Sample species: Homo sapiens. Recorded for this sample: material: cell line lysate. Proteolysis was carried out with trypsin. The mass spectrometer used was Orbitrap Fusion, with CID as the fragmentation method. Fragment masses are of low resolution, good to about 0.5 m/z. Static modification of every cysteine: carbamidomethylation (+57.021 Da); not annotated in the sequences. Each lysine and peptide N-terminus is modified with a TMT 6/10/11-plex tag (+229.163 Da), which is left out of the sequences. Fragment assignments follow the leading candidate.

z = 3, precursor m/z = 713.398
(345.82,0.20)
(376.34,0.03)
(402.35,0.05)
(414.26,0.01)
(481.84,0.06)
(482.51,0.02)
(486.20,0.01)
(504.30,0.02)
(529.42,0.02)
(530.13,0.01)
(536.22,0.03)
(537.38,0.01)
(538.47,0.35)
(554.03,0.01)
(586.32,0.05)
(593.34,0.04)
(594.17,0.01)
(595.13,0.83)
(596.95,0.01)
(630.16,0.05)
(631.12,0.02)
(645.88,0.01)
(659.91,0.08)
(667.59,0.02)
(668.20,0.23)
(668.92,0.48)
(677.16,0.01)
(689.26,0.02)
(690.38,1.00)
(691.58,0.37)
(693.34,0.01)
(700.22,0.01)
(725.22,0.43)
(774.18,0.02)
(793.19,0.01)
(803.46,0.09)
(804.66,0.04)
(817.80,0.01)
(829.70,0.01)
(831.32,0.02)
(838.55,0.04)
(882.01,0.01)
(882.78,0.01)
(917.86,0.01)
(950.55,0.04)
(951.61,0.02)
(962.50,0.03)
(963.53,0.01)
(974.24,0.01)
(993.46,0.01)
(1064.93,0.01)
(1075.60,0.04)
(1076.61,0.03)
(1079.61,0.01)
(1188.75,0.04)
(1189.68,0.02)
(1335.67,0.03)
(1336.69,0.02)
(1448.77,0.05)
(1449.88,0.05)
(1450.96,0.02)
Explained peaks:
ion	m/z
y1	376.34
y2	536.22
y3	593.34
y4	690.38
y4 2+	345.82
y5	803.46
y5 2+	402.35
y6	950.55
b7	962.50
b7 2+	481.84
b8	1075.60
b8 2+	538.47
b9	1188.75
b9 2+	595.13
b10	1335.67
b10 2+	668.20
b11	1448.77
b11 2+	725.22
y2 iso1	537.38
y3 iso1	594.17
y5 iso1	804.66
y6 iso1	951.61
b7 iso1	963.53
b8 iso1	1076.61
b9 iso1	1189.68
b10 iso1	1336.69
b11 iso1	1449.88
Best hit: IADTSNMLLFIPGCK
Chance of being right: 0.99
PTMs: only the fixed ones; Elemental formula: C90[13C]8H162N20[15N]2O26S2; Monoisotopic mass: 2137.1681 Da; Intensity explained: 72%; Organism: Homo sapiens